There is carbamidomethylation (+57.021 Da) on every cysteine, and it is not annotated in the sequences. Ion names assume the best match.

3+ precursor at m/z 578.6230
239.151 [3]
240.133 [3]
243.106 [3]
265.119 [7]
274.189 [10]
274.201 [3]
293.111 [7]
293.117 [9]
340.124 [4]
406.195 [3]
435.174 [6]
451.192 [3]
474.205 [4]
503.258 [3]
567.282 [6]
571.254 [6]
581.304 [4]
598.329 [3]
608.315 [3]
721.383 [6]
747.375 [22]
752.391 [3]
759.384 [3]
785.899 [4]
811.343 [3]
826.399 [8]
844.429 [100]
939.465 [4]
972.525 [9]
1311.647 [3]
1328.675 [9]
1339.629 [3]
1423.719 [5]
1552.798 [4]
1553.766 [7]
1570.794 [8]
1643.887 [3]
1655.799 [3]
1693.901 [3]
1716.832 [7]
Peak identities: y(2) +VR = 274.189, y(4) +ND = 503.258, y(6) +PF = 747.375, y(7) +P = 844.429, y(8) +K = 972.525, y(11) +NNQ = 1328.675, y(12)++ +I = 721.383, y(13) +E = 1570.794, y(13)++ = 785.899, b(2) +YE = 293.111, b(3) +I = 406.195, y(11)-NH3 = 1311.647, y(12)-H2O = 1423.719, y(13)-H2O = 1552.798, y(13)-NH3 = 1553.766, a(2) = 265.119, int NQ = 243.106, int PPFND = 571.254
Matches:
1. YEINNQKPPFNDVR	near certain, 99%
Molecular formula: C77H116N22O24 | Theoretical neutral mass: 1732.8533 Da | Share of listed intensity explained: 71% | Cleavages seen: 8 of 13 | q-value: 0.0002 | Protein: Periplasmic oligopeptide-binding protein OppA (oppA, P23843) | Measured neutral mass: 1732.847 Da

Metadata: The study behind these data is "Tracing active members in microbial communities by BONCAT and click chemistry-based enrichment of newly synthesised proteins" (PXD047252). Organisms in this study: Saccharomyces cerevisiae and Escherichia coli str. K-12 substr. W3110. Recorded for this sample: extract: newly synthesised protein eluate (amino acid-blocked streptavidin beads). Digestion protease: trypsin. For these measurements the instrument was Bruker Daltonics timsTOF series.